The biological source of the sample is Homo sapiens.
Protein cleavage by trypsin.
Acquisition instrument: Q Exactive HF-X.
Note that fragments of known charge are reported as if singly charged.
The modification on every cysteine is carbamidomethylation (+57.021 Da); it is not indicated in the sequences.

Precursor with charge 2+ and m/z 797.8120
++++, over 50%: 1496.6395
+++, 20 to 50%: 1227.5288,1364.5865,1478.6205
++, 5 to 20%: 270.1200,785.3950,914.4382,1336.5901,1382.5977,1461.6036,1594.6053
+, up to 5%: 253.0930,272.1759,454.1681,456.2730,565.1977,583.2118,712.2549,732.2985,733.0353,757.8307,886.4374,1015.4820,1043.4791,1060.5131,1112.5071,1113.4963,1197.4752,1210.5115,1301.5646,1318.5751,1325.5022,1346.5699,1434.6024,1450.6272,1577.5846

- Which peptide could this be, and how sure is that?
  WLREAEEES(+79.97)DHN
Confidence in the match: high

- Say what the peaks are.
  y2 = 270.1200, b3 = 456.2730, b6 = 785.3950, b7 = 914.4382, b8 = 1043.4791, b10 = 1325.5022, y2-NH3 = 253.0930, y4-H3PO4 = 454.1681, y5-H3PO4 = 583.2118, y6-H3PO4 = 712.2549, y10-H3PO4 = 1197.4752, b9-H3PO4 = 1112.5071, b10-H3PO4 = 1227.5288, b11-H3PO4 = 1364.5865, a2 = 272.1759, a7 = 886.4374, a8 = 1015.4820

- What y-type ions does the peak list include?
  y2.